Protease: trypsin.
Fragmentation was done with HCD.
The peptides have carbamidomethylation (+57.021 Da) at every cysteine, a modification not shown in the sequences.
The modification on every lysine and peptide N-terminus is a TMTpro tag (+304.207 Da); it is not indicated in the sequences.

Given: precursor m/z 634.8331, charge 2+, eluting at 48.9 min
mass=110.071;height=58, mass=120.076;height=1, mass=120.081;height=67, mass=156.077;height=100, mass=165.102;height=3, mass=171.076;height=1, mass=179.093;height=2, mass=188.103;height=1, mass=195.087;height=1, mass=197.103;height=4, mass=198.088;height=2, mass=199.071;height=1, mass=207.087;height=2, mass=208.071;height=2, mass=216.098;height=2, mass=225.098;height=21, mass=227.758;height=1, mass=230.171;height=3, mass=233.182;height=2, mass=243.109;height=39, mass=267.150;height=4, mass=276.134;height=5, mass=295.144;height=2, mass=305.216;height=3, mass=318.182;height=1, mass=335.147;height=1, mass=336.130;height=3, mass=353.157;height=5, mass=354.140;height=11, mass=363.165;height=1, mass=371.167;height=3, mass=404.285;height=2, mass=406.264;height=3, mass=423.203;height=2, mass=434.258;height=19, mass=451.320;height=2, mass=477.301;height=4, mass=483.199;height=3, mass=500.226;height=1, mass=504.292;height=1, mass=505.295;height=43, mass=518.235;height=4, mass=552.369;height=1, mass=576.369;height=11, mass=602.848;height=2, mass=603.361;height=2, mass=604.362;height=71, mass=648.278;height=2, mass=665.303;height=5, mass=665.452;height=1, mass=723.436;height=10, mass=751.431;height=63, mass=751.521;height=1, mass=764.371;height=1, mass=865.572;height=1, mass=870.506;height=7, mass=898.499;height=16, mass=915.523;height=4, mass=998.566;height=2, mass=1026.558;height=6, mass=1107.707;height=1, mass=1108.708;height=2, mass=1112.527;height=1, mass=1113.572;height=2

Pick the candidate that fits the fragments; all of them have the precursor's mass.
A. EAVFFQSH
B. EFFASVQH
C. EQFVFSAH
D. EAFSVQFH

Candidate A. Compare the matched b and y ions: 12 for A, 3 for B, 3 for C and 5 for D.

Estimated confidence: 0.99
Peak identities: 110.071 = imm H; 120.081 = imm F; 156.077 = y1; 188.103 = internal QS-28; 198.088 = internal QS-18; 216.098 = internal QS; 225.098 = y2-18; 243.109 = y2; 267.150 = internal FF-28; 276.134 = internal FQ; 295.144 = internal FF; 305.216 = cleaved tag; 318.182 = internal AVF; 353.157 = y3-18; 354.140 = y3-17; 363.165 = internal FQS; 371.167 = y3; 406.264 = a1; 423.203 = internal FFQ; 434.258 = b1; 477.301 = a2; 500.226 = y4-18; 505.295 = b2; 518.235 = y4; 576.369 = a3; 604.362 = b3; 648.278 = y5-17; 665.303 = y5; 723.436 = a4; 751.431 = b4; 764.371 = y6; 870.506 = a5; 898.499 = b5; 998.566 = a6; 1026.558 = b6